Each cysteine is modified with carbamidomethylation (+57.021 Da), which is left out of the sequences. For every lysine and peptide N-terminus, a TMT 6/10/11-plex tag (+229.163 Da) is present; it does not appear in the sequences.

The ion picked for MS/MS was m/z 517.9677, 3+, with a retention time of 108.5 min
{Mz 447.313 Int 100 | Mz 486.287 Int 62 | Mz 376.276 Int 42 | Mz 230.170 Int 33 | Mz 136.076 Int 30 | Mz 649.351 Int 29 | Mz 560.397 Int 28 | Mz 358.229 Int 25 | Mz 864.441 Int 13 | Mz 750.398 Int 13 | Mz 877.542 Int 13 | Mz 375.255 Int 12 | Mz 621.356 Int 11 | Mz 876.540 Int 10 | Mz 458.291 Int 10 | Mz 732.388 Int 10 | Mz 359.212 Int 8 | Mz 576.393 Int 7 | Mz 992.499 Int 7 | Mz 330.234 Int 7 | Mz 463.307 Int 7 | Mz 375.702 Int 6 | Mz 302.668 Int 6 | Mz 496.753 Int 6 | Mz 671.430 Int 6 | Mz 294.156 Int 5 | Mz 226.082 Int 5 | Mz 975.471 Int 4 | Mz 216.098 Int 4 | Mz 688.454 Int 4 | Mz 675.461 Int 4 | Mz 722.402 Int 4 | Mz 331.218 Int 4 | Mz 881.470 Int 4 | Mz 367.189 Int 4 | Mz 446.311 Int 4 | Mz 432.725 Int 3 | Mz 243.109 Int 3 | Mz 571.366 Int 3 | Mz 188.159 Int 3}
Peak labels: 136.076 = Y immonium, 216.098 = int(TN), 230.170 = intact tag, 243.109 = int(NQ), 330.234 = a1, 358.229 = b1, 376.276 = y1, 447.313 = y2, 458.291 = a2, 486.287 = b2, 560.397 = y3, 621.356 = a3, 649.351 = b3, 671.430 = y4-17, 688.454 = y4, 722.402 = a4, 732.388 = b4-18, 750.398 = b4, 864.441 = b5, 975.471 = b6-17, 992.499 = b6
Peptide candidates: {"QQYTNQLAK": 0.99}
Theoretical neutral mass: 1550.8822 Da | Error: -0.6 ppm | Backbone bonds with an ion: 8 of 8 | Protein match: Syntaxin-7 (STX7, O15400) | Position in protein: 56-64 | Species: Homo sapiens | Residues whose order the peaks leave open: none

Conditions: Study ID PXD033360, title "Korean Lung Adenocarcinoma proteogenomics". The sample was sourced from Homo sapiens. Recorded for this sample: material: lung tissue; clinical group: never-smoker lung adenocarcinoma without EGFR or ALK alteration; extract: tryptic peptides, high-pH reversed-phase fraction, global proteome; fraction: 23. Protein digestion was performed with trypsin. Peptides were fragmented with HCD and the spectra were recorded on Q Exactive.